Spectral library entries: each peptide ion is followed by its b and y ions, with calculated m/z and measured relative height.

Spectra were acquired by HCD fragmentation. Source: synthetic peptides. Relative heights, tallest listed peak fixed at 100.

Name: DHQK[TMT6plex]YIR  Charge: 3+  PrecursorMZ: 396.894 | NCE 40
(175.119,100) y1
(253.093,50) b2
(288.203,9) y2
(381.152,2) b3
(404.766,14) y4²⁺
(451.266,16) y3
(468.795,21) y5²⁺

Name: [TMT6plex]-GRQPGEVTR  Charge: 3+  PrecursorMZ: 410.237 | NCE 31
(175.119,86) y1
(222.150,70) b2²⁺
(276.167,14) y2
(286.179,14) b3²⁺
(329.680,41) y6²⁺
(375.235,51) y3
(427.738,86) b6²⁺
(443.293,43) b2
(477.272,54) b7²⁺
(504.278,35) y4
(527.796,51) b8²⁺
(561.299,61) y5
(658.352,100) y6
(786.410,12) y7

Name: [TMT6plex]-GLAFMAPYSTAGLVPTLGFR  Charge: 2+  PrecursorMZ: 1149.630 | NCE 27
(175.119,7) y1
(287.192,5) b1
(379.209,9) y3
(400.276,20) b2
(471.313,31) b3
(492.293,3) y4
(618.381,34) b4
(690.393,48) y6
(749.422,56) b5
(789.462,12) y7
(820.459,100) b6
(959.567,8) y9
(1030.604,6) y10
(1080.575,7) b8
(1131.652,6) y11
(1167.607,5) b9
(1218.684,4) y12
(1339.692,6) b11
(1478.800,50) y14
(1509.797,6) b13
(1549.837,17) y15
(1608.866,17) b14
(1827.946,4) y17

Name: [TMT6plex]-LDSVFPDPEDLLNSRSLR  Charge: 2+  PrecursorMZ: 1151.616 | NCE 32
(175.119,3) y1
(343.254,3) b1
(375.235,2) y3
(458.281,12) b2
(545.313,5) b3
(618.368,1) y5
(644.382,14) b4
(650.354,21) y11²⁺
(756.394,1) y13²⁺
(791.450,18) b5
(829.928,1) y14²⁺
(922.979,29) y16²⁺
(958.579,20) y8
(980.492,1) y17²⁺
(1003.530,100) b7
(1064.560,2) b17²⁺
(1229.625,2) b9
(1299.702,72) y11
(1344.652,10) b10
(1511.781,3) y13
(1844.950,1) y16

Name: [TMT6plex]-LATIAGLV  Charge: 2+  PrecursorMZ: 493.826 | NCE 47
(118.086,10) y1
(231.170,6) y2
(343.254,32) b1
(414.291,44) b2
(515.339,100) b3
(628.423,44) b4
(699.460,21) b5
(756.482,14) b6

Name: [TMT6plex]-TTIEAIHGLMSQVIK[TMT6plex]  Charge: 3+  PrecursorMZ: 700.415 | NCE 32
(376.276,44) y1
(489.360,63) y2
(498.290,41) b7²⁺
(526.801,100) b8²⁺
(583.343,63) b9²⁺
(588.428,37) y3
(621.366,26) y9²⁺
(648.863,30) b10²⁺
(674.392,15) b4
(692.379,15) b11²⁺
(716.487,22) y4
(745.429,41) b5
(756.408,19) b12²⁺
(803.519,59) y5
(805.942,19) b13²⁺
(858.513,59) b6
(862.484,4) b14²⁺
(934.559,33) y6
(995.572,7) b7
(1047.643,11) y7
(1104.665,30) y8

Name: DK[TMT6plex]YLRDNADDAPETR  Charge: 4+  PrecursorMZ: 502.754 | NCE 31
(175.119,11) y1
(251.635,41) y4²⁺
(276.167,20) y2
(287.153,2) y5²⁺
(405.209,16) y3
(453.274,2) b5²⁺
(473.292,14) b2
(502.262,70) y4
(510.787,3) b6²⁺
(567.809,18) b7²⁺
(573.299,7) y5
(603.327,14) b8²⁺
(636.355,6) b3
(660.841,30) b9²⁺
(688.326,5) y6
(718.354,100) b10²⁺
(753.873,15) b11²⁺
(803.353,2) y7

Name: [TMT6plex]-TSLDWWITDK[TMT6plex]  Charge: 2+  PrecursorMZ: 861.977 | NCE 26
(331.218,14) b1
(376.276,91) y1
(418.250,9) b2
(491.303,13) y2
(531.334,13) b3
(592.350,31) y3
(646.361,100) b4
(705.434,24) y4
(832.440,23) b5
(891.514,21) y5
(1018.520,17) b6
(1077.593,57) y6
(1131.604,17) b7
(1192.620,12) y7
(1232.651,4) b8
(1305.704,3) y8
(1347.678,40) b9
(1392.736,7) y9

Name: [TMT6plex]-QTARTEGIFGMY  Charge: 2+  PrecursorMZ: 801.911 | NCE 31
(182.081,16) y1
(313.122,12) y2
(358.229,17) b1
(370.143,3) y3
(458.756,27) b6²⁺
(487.267,9) b7²⁺
(517.212,9) y4
(530.314,12) b3
(543.809,29) b8²⁺
(617.343,37) b9²⁺
(645.854,100) b10²⁺
(686.415,4) b4
(711.374,91) b11²⁺
(916.505,11) b6
(973.526,9) b7
(1086.610,24) b8
(1144.546,10) y10
(1233.679,14) b9
(1245.593,31) y11
(1290.700,29) b10
(1421.741,5) b11

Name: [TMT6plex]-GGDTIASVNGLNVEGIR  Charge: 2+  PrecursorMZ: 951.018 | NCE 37
(175.119,44) y1
(287.192,11) b1
(288.203,2) y2
(344.213,9) b2
(345.224,58) y3
(459.240,100) b3
(474.267,7) y4
(560.288,42) b4
(573.336,9) y5
(671.378,4) y13²⁺
(673.372,38) b5
(687.378,7) y6
(744.409,38) b6
(800.462,4) y7
(831.441,24) b7
(857.484,22) y8
(930.509,13) b8
(971.527,13) y9
(1044.552,11) b9
(1070.595,9) y10
(1101.574,9) b10
(1157.627,13) y11
(1214.658,4) b11
(1228.664,22) y12
(1328.701,7) b12
(1341.749,7) y13
(1442.796,22) y14

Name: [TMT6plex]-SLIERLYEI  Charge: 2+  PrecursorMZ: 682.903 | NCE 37
(132.102,11) y1
(261.145,11) y2
(317.202,53) b1
(414.761,89) b5²⁺
(430.286,63) b2
(471.303,16) b6²⁺
(543.370,100) b3
(552.834,32) b7²⁺
(617.356,74) b8²⁺
(672.413,53) b4
(693.393,32) y5
(822.436,16) y6
(935.520,21) y7
(1048.604,26) y8